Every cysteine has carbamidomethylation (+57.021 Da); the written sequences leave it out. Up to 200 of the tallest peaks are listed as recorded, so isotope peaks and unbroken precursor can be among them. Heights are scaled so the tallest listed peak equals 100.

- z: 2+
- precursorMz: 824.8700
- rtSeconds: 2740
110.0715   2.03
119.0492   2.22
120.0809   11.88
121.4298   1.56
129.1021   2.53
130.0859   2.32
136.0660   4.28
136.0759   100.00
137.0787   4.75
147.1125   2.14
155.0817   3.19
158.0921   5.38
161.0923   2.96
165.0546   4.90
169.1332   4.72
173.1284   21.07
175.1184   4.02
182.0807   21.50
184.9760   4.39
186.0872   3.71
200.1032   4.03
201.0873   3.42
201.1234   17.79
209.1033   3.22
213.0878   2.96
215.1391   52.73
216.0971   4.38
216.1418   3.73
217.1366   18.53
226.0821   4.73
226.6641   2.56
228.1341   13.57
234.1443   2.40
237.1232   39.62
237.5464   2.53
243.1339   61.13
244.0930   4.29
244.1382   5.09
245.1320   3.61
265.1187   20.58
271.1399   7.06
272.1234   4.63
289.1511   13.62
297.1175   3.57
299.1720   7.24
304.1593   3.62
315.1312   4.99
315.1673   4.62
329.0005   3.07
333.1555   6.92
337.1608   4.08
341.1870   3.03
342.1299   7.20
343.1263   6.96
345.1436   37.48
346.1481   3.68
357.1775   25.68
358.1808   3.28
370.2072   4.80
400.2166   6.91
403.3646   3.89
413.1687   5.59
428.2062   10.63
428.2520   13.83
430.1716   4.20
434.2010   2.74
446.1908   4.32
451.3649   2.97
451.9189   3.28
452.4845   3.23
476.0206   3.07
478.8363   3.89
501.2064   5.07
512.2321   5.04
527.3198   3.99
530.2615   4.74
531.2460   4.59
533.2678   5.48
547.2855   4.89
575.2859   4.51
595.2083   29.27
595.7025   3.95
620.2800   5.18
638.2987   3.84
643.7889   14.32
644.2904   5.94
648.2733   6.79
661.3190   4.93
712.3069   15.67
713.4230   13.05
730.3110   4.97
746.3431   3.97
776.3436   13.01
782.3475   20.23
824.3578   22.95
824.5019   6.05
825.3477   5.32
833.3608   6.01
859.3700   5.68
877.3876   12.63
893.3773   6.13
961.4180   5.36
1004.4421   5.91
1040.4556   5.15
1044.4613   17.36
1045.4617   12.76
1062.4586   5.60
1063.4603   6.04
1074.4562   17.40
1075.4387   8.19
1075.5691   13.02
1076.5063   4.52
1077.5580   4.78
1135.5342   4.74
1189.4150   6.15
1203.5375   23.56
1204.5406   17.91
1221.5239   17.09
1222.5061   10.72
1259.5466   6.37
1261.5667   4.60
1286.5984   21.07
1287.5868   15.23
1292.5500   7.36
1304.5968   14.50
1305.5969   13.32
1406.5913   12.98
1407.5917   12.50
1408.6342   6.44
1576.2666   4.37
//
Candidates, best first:
- LENAFYEHAQTYY [confident, 99%]
Mods: none
Share of listed intensity explained: 55%
Bond coverage: 9 of 12
From protein: Trafficking protein particle complex subunit 11 (TRAPPC11, Q7Z392)
Observed mass: 1647.725 Da
Annotated peaks:
* 182.0807 = y1
* 345.1436 = y2
* 446.1908 = y3
* 782.3475 = y6
* 1074.4562 = y8
* 1221.5239 = y9
* 1292.5500 = y10
* 1406.5913 = y11
* 243.1339 = b2
* 357.1775 = b3
* 428.2062 = b4
* 575.2859 = b5
* 1004.4421 = b8
* 1203.5375 = b10
* 1304.5968 = b11
* 893.3773 = y7-H2O
* 1286.5984 = b11-H2O
* 643.7889 = b11-H2O++
* 215.1391 = a2
* 400.2166 = a4
* 547.2855 = a5
* 158.0921 = internal NA-CO
* 186.0872 = internal NA
* 200.1032 = internal AQ
* 209.1033 = internal HA
* 216.0971 = internal EN-CO
* 226.0821 = internal EN-H2O
* 237.1232 = internal TY-CO
* 244.0930 = internal EN
* 265.1187 = internal TY
* 297.1175 = internal ENA-H2O
* 315.1312 = internal ENA
* 333.1555 = internal NAF
* 337.1608 = internal HAQ
* 430.1716 = internal YEH
* 501.2064 = internal YEHA
* 110.0715 = imm(H)
* 120.0809 = imm(F)
* 136.0759 = imm(Y)
* 137.0787 = imm(Y) iso1
* 216.1418 = a2 iso1
* 244.1382 = b2 iso1
* 346.1481 = y2 iso1
* 358.1808 = b3 iso1
* 644.2904 = b11-H2O++ iso1
* 1204.5406 = b10 iso1
* 1305.5969 = b11 iso1
* 1407.5917 = y11 iso1

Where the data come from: The sample was taken from Homo sapiens. Peptides were fragmented with HCD.